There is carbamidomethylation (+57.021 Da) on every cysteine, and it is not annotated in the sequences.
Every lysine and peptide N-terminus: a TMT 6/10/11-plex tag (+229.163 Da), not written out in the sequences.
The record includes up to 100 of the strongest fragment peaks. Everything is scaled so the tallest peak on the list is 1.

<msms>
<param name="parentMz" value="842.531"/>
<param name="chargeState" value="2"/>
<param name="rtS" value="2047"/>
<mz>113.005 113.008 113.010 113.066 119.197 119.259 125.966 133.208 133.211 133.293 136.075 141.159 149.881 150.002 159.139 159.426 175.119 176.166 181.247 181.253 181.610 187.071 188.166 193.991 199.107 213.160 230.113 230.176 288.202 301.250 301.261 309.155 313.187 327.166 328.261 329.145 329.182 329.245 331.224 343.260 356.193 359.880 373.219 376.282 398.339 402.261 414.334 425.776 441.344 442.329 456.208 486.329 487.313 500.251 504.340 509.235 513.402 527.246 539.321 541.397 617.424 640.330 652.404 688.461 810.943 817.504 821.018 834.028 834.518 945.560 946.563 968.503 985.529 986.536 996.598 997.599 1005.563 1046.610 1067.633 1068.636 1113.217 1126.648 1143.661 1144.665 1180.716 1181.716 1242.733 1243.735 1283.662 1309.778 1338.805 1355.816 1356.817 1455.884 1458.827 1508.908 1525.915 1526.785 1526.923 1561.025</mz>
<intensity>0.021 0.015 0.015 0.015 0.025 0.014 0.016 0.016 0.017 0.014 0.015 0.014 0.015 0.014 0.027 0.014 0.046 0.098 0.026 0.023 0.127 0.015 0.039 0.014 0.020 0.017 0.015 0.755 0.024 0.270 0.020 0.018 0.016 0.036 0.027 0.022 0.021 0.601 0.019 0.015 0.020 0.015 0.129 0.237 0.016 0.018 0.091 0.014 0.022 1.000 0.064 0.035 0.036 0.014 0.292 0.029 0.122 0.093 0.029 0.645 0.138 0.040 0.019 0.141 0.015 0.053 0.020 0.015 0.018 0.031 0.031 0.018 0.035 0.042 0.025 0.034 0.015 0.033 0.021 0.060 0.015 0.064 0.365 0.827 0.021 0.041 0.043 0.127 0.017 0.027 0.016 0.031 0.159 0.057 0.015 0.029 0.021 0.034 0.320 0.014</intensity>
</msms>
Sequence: VLVPTQEAIQK (99%)
Modifications: only the fixed ones; Monoisotopic mass: 1683.0337 Da; Share of listed intensity explained: 55%; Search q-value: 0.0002; Species: Escherichia coli; Residues the ladder does not order: none
Fragment matches: 199.107 internal PT | 213.160 internal LV | 230.113 internal TQ | 301.250 a1+ | 309.155 internal PTQ-H2O | 313.187 internal AIQ | 327.166 internal PTQ | 329.145 internal QEA | 329.245 b1+ | 376.282 y1+ | 414.334 a2+ | 442.329 b2+ | 456.208 internal PTQE | 486.329 y2-H2O+ | 487.313 y2-NH3+ | 504.340 y2+ | 513.402 a3+ | 527.246 internal PTQEA | 541.397 b3+ | 617.424 y3+ | 640.330 internal PTQEAI | 688.461 y4+ | 817.504 y5+ | 834.028 prec-NH3++ | 945.560 y6+ | 946.563 y6+ M+1 | 996.598 b7+ | 1046.610 y7+ | 1067.633 b8+ | 1126.648 y8-NH3+ | 1143.661 y8+ | 1180.716 b9+ | 1242.733 y9+ | 1338.805 y10-NH3+ | 1355.816 y10+

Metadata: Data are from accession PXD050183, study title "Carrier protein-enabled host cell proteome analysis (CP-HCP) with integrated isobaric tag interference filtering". Organism: Escherichia coli. Enzyme used for proteolysis: trypsin. MS2 spectra: HCD, acquired on Orbitrap Fusion.